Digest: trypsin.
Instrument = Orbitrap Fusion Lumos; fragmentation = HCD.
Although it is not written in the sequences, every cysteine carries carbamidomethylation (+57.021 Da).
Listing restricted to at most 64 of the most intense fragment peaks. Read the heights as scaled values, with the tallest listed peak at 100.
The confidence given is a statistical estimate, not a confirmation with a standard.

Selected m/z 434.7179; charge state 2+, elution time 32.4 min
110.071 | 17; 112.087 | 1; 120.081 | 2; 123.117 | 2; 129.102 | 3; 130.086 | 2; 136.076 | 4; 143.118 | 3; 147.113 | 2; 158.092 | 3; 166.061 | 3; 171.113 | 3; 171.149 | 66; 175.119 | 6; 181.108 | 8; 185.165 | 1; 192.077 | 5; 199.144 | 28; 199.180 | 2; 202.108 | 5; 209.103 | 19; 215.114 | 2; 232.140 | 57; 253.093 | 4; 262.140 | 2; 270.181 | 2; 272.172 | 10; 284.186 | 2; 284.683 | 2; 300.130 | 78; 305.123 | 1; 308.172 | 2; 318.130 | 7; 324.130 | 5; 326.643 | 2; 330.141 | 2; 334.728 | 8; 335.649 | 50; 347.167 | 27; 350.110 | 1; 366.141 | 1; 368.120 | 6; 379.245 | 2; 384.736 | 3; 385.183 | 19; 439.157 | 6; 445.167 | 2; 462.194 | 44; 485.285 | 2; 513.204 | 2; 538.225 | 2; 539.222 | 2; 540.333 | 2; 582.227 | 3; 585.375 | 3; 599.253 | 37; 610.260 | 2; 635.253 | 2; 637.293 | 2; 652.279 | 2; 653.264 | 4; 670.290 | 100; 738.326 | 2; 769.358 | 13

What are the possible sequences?
VVAHDDGR
Est. probability: 99%

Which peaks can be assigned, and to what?
110.071	imm H
112.087	imm R-NH3
143.118	internal VA-CO
158.092	y1-NH3
171.113	internal VA
171.149	a2
175.119	y1
181.108	internal AH-CO
199.144	b2
209.103	internal AH
215.114	y2-NH3
232.140	y2
253.093	internal HD
270.181	b3
300.130	y5 2+
308.172	internal VAH
324.130	internal AHD
326.643	y6-H2O 2+
330.141	y3-NH3
335.649	y6 2+
347.167	y3
368.120	internal HDD
385.183	y7 2+
439.157	internal AHDD
445.167	y4-NH3
462.194	y4
582.227	y5-NH3
599.253	y5
637.293	b6
652.279	y6-H2O
653.264	y6-NH3
670.290	y6
769.358	y7

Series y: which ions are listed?
y1, y2, y3, y4, y5, y6 and y7.

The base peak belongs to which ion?
Assignment for m/z 670.290: y6, i.e. the last 6 residues (AHDDGR), charge 1+.

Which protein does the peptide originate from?
Fascin (Fscn1, Q61553), residues 93 to 100.

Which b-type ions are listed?
b2, b3 and b6.